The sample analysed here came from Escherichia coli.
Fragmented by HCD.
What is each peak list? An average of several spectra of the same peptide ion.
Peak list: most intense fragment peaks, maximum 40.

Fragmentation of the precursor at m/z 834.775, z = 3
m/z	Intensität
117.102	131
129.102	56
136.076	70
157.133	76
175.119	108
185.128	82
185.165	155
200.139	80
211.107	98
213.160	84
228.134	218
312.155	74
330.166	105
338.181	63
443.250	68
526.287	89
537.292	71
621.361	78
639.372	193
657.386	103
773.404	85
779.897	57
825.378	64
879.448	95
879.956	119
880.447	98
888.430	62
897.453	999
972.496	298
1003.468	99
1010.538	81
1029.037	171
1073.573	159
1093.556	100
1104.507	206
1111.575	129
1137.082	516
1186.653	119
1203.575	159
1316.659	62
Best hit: AILAQHPDVQIIVTDDGLQHYR
Confidence in the match: 90%
Elemental formula: C111H176N32O34
Theoretical neutral mass: 2501.3027 Da
Explained intensity: 26%
Backbone bonds with an ion: 10 of 21
Source protein: Tetraacyldisaccharide 4'-kinase (lpxK, P27300)
Taxon: Escherichia coli
Order taken from the database: A1-I2, L3-Q10, G17-H20
Ion assignments: 136.076 Y immonium | 157.133 a_2 | 175.119 y_1 | 185.128 b_2 | 312.155 int(PDV) | 338.181 y_2 | 537.292 b_10^2 | 773.404 y_6 | 888.430 y_7 | 1003.468 y_8 | 1073.573 b_10 | 1104.507 y_9 | 1186.653 b_11 | 1203.575 y_10 | 1316.659 y_11